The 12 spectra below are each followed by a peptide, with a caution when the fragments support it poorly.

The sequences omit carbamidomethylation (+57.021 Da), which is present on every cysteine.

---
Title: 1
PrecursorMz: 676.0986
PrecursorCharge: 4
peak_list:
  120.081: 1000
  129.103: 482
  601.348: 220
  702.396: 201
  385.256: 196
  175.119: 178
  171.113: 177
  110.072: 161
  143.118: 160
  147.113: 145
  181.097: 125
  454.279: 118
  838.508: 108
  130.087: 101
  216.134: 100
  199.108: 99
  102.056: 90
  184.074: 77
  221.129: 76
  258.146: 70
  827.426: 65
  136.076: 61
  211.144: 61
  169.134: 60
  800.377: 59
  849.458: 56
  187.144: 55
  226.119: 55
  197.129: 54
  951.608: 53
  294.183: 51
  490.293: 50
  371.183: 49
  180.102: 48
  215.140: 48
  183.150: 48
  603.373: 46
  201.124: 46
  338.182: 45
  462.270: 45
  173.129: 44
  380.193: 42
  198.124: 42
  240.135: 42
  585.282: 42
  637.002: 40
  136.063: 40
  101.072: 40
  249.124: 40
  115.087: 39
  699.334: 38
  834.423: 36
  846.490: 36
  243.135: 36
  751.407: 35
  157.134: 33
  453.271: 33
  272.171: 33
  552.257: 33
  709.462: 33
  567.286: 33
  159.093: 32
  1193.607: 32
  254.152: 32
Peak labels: y(1) 175.119, y(3) 385.256, y(4) 552.257, y(5) 699.334, y(6) 800.377, b(2) 171.113, b(3) 258.146, b(7) 709.462, b(8) 838.508, y(4)-H3PO4 454.279, y(5)-H3PO4 601.348, y(6)-H3PO4 702.396, y(7)-H3PO4 849.458, y(11)-H3PO4 1193.607, b(3)-H2O 240.135, a(2) 143.118, LS-CO internal 173.129, PT-H2O internal 181.097, PL-CO internal 183.150, TL-CO internal 187.144, TL-H2O internal 197.129, SK-H2O internal 198.124, PT internal 199.108, LS internal 201.124, PL internal 211.144, TL internal 215.140, SK internal 216.134, FT-CO internal 221.129, LE internal 243.135, FT internal 249.124, PLLE internal 453.271, PTLGTD internal 585.282, immonium E 102.056, immonium F 120.081
Peptide call: GLSKPLLELM[Oxidation]PTLGTDAFTFS[Phospho]PIR via the M+1 peak
Conf.: 99%
Molecular formula: C120H195N28O38PS
Stretches of unproven order: G1-L2, K4-L7, L9-F18, P22-I23

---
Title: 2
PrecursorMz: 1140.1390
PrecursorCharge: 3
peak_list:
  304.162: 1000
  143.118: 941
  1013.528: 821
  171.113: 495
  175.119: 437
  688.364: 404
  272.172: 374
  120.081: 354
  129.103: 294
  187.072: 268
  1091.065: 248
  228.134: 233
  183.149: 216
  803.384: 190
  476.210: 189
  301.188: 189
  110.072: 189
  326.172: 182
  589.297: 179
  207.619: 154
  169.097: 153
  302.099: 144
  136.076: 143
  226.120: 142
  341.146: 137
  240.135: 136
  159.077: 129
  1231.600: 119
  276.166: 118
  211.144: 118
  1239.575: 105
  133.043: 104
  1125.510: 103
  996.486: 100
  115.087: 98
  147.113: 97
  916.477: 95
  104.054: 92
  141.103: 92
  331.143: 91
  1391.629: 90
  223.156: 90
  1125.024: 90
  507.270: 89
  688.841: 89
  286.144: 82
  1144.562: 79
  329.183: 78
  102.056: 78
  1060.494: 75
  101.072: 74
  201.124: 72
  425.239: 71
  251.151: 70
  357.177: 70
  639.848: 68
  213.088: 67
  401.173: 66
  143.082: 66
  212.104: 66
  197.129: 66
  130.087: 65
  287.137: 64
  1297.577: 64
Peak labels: y(1) 175.119, y(2) 304.162, y(4) 476.210, y(5) 589.297, y(6) 688.364, y(7) 803.384, y(8) 916.477, y(9) 1013.528, y(9)^2+ 507.270, y(10) 1144.562, y(11) 1231.600, y(12) 1391.629, y(18)^2+ 1060.494, y(19)^2+ 1125.024, b(2) 171.113, b(3) 228.134, b(4) 357.177, y(2)-NH3 287.137, y(3)-H2O 401.173, a(2) 143.118, a(4) 329.183, GE-CO internal 159.077, PL-CO internal 183.149, GE internal 187.072, PL internal 211.144, VGE internal 286.144, GED internal 302.099, PLD internal 326.172, LCG internal 331.143, PLDV internal 425.239, immonium E 102.056, immonium M 104.054, immonium C(cam) 133.043, y(19)^2+ 13C 1125.510
Peptide call: AVGEDGS[Phospho]EDNDEERLCGLCSMPLDVLGDER via the M+1 peak
Conf.: 98%
Molecular formula: C132H214N39O59PS3
Stretches of unproven order: A1-V2, D5-D11, E13-L18, G27-D28

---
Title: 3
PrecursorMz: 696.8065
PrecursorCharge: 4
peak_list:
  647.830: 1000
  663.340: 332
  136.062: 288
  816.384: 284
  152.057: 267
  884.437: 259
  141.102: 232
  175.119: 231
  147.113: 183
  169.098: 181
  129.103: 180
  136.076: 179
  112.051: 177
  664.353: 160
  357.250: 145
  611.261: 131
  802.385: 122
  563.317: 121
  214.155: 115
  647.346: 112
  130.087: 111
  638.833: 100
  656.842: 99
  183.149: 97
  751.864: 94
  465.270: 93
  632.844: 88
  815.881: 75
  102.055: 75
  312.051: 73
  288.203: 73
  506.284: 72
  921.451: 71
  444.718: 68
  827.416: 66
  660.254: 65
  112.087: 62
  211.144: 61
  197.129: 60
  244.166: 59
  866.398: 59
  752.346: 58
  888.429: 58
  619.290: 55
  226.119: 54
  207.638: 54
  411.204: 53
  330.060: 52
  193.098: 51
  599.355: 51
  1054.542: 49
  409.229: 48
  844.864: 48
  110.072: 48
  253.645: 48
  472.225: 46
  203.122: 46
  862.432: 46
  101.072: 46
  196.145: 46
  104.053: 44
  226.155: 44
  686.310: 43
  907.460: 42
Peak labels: no assignments
Peptide call: unknown

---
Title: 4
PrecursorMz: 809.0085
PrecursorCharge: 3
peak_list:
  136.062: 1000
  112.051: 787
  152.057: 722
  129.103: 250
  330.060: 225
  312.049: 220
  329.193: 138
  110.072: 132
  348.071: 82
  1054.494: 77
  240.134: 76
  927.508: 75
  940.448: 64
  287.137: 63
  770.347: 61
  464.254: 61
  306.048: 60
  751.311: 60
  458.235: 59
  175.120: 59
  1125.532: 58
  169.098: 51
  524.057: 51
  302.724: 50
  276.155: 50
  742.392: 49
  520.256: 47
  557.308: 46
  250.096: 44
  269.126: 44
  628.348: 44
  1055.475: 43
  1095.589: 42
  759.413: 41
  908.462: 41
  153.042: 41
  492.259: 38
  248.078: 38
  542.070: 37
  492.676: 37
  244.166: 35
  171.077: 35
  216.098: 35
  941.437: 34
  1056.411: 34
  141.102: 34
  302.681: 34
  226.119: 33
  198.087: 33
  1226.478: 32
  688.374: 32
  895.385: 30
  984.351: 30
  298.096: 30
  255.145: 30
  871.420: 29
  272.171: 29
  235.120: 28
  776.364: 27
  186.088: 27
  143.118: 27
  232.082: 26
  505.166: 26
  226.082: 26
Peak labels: no assignments
Peptide call: no reliable match

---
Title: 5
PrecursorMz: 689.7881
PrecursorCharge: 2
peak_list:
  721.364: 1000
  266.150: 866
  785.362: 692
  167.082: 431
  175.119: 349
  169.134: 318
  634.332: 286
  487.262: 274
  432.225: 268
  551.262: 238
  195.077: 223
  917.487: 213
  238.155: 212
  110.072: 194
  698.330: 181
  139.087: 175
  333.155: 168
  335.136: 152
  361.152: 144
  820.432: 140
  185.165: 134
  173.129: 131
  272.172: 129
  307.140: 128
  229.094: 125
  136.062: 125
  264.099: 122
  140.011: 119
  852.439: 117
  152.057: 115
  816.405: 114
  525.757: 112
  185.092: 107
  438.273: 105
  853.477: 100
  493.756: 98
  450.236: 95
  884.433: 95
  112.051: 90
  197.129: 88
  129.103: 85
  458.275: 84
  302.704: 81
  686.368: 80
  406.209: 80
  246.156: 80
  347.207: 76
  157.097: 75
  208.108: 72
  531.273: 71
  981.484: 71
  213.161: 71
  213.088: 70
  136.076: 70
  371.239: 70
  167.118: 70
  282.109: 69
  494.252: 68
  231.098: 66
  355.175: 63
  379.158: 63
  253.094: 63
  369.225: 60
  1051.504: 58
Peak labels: y(1) 175.119, y(2) 246.156, y(3) 347.207, y(5) 551.262, y(6) 698.330, y(7) 785.362, y(8) 884.433, y(9) 981.484, b(2) 231.098, y(5)-CH4SO 487.262, y(6)-CH4SO 634.332, y(7)-CH4SO 721.364, y(8)-CH4SO 820.432, y(9)-CH4SO 917.487, y(10)-H3PO4^2+ 525.757, b(2)-H2O 213.088
Peptide call: ETS[Phospho]PVSFGM[Oxidation]TAR
Conf.: 98%
Molecular formula: C54H88N15O23PS
Mass error: -1.4 ppm
Stretches of unproven order: E1-T2, G8-M9

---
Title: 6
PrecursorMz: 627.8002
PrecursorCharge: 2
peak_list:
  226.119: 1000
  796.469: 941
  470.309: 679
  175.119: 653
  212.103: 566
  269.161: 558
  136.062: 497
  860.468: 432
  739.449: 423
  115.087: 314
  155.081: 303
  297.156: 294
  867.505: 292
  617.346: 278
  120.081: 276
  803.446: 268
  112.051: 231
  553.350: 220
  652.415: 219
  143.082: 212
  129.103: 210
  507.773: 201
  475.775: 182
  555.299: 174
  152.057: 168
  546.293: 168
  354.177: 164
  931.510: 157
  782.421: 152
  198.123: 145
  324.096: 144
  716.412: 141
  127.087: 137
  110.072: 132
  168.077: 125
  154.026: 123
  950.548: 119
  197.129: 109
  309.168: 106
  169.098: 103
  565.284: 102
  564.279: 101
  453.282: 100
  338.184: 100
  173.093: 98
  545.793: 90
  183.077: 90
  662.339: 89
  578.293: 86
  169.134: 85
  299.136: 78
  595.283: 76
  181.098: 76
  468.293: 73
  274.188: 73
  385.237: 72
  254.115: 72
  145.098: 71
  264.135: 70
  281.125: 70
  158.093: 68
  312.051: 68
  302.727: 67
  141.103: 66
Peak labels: y(1) 175.119, y(2) 274.188, y(4) 470.309, y(5) 617.346, y(6) 716.412, y(7) 803.446, y(8) 860.468, y(9) 931.510, b(2) 143.082, b(3) 324.096, y(1)-NH3 158.093, y(4)-NH3 453.282, y(5)-CH4SO 553.350, y(6)-CH4SO 652.415, y(7)-CH4SO 739.449, y(8)-CH4SO 796.469, y(9)-CH4SO 867.505, y(10)-H3PO4^2+ 507.773, b(3)-H3PO4 226.119, b(4)-H3PO4 297.156, b(5)-H3PO4 354.177, a(2) 115.087
Peptide call: AAT[Phospho]AGSVM[Oxidation]PVVR
Conf.: 99%
Molecular formula: C49H88N15O19PS
Mass error: +1.5 ppm
Stretches of unproven order: P9-V10

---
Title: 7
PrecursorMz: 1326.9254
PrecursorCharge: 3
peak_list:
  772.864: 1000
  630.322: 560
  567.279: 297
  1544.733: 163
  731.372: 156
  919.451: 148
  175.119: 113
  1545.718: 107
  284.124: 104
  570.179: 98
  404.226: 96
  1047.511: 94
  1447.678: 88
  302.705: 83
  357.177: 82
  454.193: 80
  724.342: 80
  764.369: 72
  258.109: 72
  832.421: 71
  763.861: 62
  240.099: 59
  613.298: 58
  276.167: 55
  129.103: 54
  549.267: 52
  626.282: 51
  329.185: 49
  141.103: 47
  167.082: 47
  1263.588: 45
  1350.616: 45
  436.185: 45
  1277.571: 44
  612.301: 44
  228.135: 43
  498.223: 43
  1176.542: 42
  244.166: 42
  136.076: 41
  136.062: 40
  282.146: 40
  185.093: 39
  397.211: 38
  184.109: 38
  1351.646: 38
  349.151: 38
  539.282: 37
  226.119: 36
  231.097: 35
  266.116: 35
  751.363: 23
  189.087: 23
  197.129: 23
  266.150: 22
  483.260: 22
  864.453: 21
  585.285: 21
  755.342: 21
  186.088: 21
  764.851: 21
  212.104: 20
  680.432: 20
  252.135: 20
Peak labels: y(1) 175.119, y(2) 276.167, y(3) 404.226, y(5) 630.322, y(6) 731.372, y(7) 832.421, y(8) 919.451, y(9) 1047.511, y(10) 1176.542, y(11) 1263.588, y(12) 1350.616, y(13) 1447.678, y(13)^2+ 724.342, y(14) 1544.733, y(14)^2+ 772.864, b(2) 189.087, b(5) 570.179, y(5)-H2O 612.301, y(5)-NH3 613.298, y(14)-H2O^2+ 763.861, b(3)-H3PO4 258.109, b(4)-H3PO4 357.177, b(6)-H3PO4 585.285, PS-H2O internal 167.082, NP-CO internal 184.109, PS internal 185.093, GQ internal 186.088, NP internal 212.104, NI internal 228.135, TE internal 231.097, PPS internal 282.146, NIT internal 329.185, YAN internal 349.151, PSLGQ internal 483.260, PPSSE internal 498.223, PPSSEQ internal 626.282, immonium Y 136.076, y(14)-H2O^2+ 13C 764.369, y(14) 13C 1545.718
Peptide call: STS[Phospho]VDLPSLGQEGM[Oxidation]EYANITENPPSSEQSTTPEQTR via the M+2 peak
Conf.: 50%
Lower-ranked matches: S[Phospho]TSVDLPSLGQEGM[Oxidation]EYANITENPPSSEQSTTPEQTR via the M+2 peak - 10%; STSVDLPS[Phospho]LGQEGM[Oxidation]EYANITENPPSSEQSTTPEQTR via the M+2 peak - 10%; ST[Phospho]SVDLPSLGQEGM[Oxidation]EYANITENPPSSEQSTTPEQTR via the M+2 peak - 5%; other - 25%
The site of the modification is ambiguous.

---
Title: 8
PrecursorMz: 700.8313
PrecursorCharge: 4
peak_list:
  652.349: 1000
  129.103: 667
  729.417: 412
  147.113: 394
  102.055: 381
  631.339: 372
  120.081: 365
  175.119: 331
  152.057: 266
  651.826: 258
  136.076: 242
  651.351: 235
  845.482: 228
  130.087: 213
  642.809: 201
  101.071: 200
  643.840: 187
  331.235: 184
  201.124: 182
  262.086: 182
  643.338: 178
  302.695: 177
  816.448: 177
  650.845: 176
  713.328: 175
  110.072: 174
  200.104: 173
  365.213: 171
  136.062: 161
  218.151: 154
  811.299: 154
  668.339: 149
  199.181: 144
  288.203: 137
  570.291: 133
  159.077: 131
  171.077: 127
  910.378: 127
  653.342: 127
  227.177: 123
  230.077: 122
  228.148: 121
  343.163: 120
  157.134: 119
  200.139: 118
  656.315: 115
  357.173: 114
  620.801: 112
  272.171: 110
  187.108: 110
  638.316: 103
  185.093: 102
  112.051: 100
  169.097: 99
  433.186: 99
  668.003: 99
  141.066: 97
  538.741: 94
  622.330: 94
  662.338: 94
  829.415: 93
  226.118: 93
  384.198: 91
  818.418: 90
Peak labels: no assignments
Peptide call: unknown

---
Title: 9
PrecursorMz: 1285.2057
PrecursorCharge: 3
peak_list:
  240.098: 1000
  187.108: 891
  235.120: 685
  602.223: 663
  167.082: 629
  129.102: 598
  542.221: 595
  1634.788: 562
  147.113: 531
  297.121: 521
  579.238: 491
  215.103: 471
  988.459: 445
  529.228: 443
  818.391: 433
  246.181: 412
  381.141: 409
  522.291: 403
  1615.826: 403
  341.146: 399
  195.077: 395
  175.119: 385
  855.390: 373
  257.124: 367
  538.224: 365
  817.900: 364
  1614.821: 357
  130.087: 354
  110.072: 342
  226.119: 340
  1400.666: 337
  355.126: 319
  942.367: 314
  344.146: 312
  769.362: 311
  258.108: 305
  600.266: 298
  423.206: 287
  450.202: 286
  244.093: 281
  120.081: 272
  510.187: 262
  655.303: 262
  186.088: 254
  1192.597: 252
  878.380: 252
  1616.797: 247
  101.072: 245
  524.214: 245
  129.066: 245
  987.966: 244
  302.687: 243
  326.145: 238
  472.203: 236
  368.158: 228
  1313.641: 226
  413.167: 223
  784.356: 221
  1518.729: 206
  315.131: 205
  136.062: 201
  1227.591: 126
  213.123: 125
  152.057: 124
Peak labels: no assignments
Peptide call: not identified

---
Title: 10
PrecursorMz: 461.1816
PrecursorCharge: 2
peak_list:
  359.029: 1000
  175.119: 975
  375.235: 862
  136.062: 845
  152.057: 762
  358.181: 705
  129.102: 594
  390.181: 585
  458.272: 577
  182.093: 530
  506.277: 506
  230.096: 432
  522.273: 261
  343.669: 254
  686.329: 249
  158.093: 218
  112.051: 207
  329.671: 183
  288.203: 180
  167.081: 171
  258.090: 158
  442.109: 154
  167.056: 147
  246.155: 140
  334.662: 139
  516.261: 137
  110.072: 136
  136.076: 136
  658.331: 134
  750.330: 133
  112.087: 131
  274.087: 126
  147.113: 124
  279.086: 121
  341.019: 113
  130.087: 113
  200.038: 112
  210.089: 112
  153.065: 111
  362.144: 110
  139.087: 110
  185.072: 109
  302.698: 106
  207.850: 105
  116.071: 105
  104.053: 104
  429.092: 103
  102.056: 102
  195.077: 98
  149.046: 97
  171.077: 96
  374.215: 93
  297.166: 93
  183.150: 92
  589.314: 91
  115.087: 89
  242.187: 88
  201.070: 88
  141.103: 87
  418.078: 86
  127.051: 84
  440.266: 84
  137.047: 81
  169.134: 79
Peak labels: y(1) 175.119, y(2) 288.203, y(3) 375.235, y(4) 506.277, y(1)-NH3 158.093, y(5)-CH4SO 589.314, b(2)-H3PO4 171.077, immonium M 104.053, immonium R-NH3 112.087
Peptide call: TS[Phospho]M[Oxidation]MSLR
Conf.: 65%
Lower-ranked matches: T[Phospho]SM[Oxidation]MSLR - 20%; T[Phospho]SMM[Oxidation]SLR - 15%
The site of the modification is ambiguous.

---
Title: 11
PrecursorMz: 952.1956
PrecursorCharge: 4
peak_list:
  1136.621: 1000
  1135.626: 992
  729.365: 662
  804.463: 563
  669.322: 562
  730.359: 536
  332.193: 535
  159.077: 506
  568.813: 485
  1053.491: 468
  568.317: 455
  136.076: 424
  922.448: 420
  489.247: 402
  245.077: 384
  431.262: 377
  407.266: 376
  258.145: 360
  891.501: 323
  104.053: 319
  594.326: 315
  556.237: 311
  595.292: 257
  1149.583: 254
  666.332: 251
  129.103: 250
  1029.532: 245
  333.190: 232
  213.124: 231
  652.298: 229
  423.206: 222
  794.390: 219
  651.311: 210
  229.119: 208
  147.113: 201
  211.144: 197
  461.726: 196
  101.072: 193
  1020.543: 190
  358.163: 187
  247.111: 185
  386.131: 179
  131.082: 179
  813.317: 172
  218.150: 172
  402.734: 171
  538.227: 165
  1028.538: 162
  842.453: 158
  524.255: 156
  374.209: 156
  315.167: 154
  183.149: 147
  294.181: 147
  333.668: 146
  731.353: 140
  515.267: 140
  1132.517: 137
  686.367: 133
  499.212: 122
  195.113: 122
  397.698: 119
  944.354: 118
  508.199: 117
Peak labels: no assignments
Peptide call: no confident match

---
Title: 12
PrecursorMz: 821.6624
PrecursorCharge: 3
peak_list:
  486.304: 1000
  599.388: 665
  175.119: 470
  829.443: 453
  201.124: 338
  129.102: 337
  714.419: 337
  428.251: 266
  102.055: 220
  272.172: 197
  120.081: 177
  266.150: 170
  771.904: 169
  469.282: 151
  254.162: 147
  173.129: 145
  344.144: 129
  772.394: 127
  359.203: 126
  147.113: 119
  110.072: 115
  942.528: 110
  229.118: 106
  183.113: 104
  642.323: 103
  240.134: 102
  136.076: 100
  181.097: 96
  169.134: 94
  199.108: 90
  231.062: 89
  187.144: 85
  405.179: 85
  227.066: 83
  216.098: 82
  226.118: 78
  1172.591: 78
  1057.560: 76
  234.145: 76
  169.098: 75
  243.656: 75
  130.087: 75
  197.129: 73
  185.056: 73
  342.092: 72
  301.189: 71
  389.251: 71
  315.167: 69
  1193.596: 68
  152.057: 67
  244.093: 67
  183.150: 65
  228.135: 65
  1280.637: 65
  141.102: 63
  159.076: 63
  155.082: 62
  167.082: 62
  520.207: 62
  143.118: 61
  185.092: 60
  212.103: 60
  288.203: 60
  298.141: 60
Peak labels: no assignments
Peptide call: no peptide assigned

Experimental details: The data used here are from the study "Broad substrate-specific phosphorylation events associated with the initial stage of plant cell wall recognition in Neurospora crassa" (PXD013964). The specimen is from Neurospora crassa. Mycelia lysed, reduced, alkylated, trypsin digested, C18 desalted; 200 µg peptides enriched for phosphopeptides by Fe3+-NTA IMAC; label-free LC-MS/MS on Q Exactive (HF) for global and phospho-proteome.